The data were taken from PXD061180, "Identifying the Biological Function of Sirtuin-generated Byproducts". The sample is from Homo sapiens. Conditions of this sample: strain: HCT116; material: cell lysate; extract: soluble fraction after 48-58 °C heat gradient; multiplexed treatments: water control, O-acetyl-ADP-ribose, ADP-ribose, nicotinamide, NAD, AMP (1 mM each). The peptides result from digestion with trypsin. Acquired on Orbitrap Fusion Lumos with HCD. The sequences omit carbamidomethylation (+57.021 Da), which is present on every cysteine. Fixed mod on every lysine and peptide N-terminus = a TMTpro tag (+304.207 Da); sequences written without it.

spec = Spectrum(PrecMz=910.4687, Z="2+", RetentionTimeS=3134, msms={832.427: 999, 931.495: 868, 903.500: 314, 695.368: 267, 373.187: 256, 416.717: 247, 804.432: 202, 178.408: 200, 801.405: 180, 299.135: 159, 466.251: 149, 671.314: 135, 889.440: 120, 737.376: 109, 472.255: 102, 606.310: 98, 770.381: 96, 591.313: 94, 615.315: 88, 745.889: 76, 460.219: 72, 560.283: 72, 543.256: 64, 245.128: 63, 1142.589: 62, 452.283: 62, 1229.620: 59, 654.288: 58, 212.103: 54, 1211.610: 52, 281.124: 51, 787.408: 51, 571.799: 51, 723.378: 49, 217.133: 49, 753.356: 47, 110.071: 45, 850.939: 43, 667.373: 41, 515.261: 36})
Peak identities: 110.071 = imm. H; 212.103 = int. PN; 217.133 = int. PF-CO; 245.128 = int. PF; 281.124 = int. PNS-H2O; 299.135 = int. PNS; 373.187 = int. PFQ; 452.283 = b1; 460.219 = int. SPFQ; 472.255 = int. PFQV; 543.256 = int. PNSPF; 571.799 = b8++; 591.313 = y5; 606.310 = b9-H2O++; 615.315 = b9++; 667.373 = a4; 671.314 = int. PNSPFQ; 695.368 = b4; 737.376 = b11++; 801.405 = b12++; 804.432 = a5; 832.427 = b5; 850.939 = b13++; 889.440 = y8; 903.500 = a6; 931.495 = b6; 1142.589 = b8; 1211.610 = b9-H2O; 1229.620 = b9
Proposed sequence: FGGEHVPNSPFQVT
Probability: 0.99
Mods: only the fixed ones | Elemental formula: C77[13C]7H123N19[15N]2O24 | Calculated mass: 1818.9225 Da | Mass error: +0.2 ppm | Share of listed intensity explained: 81% | Cleavages seen: 9 of 13 | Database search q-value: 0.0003 | Protein match: Filamin-A (FLNA, P21333) | Peptide ends: one end was not made by the enzyme | Order taken from the database: G2-E4, P7-N8, P10-F11